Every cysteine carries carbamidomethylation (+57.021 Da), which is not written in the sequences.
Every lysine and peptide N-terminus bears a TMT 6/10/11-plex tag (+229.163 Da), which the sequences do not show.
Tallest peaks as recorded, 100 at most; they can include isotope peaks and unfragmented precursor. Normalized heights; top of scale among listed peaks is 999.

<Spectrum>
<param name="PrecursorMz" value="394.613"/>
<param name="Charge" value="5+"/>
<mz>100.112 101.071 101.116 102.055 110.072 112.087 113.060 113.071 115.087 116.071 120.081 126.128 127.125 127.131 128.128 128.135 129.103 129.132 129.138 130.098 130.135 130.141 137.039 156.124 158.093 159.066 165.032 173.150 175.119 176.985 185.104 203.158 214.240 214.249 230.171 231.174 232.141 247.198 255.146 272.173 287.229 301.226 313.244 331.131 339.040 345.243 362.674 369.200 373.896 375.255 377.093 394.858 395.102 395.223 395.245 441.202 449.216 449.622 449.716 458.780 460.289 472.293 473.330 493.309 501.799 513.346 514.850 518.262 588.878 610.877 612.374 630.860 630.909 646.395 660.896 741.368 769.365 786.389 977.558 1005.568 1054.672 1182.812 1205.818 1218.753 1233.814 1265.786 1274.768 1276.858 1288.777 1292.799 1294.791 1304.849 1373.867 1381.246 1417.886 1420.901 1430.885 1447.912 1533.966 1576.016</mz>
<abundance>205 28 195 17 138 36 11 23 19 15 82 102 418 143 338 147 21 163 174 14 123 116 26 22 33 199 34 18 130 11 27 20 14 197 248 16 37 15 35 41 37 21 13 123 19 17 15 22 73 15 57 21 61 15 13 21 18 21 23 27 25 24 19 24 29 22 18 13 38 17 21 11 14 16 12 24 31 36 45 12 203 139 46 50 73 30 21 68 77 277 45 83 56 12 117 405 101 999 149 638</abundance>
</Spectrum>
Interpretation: QCNHQAFQKHGR
ID confidence: 90%
Explained intensity: 31%
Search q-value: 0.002
Source protein: ATP-dependent (S)-NAD(P)H-hydrate dehydratase (NAXD, Q8IW45)
Protein positions: 315-326
Observed mass: 1968.029 Da
Stretches of unproven order: Q1-C2, N3-H4, A6-K9
Explained peaks: 127.125 = reporter ion, 128.128 = reporter ion, 230.171 = tag ion, 129.138 = reporter ion, 129.132 = reporter ion, 128.135 = reporter ion, 127.131 = reporter ion, 110.072 = imm. H, 175.119 = y1+, 130.135 = reporter ion, 130.141 = reporter ion, 126.128 = reporter ion, 120.081 = imm. F, 232.141 = y2+, 112.087 = imm. R-NH3, 158.093 = y1-NH3+, 769.365 = b4+, 101.071 = imm. Q, 185.104 = y3++, 741.368 = a4+, 369.200 = y3+, 449.216 = b5++, 231.174 = tag ion isotope, 518.262 = b2+

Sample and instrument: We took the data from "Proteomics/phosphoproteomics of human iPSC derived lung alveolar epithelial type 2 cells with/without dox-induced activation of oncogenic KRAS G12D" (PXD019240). Sample species: Homo sapiens. Sample conditions: strain: iPSC line with NKX2-1 GFP and SFTPC tdTomato reporters; material: iPSC-derived alveolar epithelial type 2 cells; genotype: doxycycline-inducible KRAS G12D in AAVS1; extract: whole proteome; tmt mix: doxycycline vs vehicle. The digest was prepared with trypsin. Recorded on Q Exactive HF-X. The software merged each recognised isotope cluster into one peak at charge 1.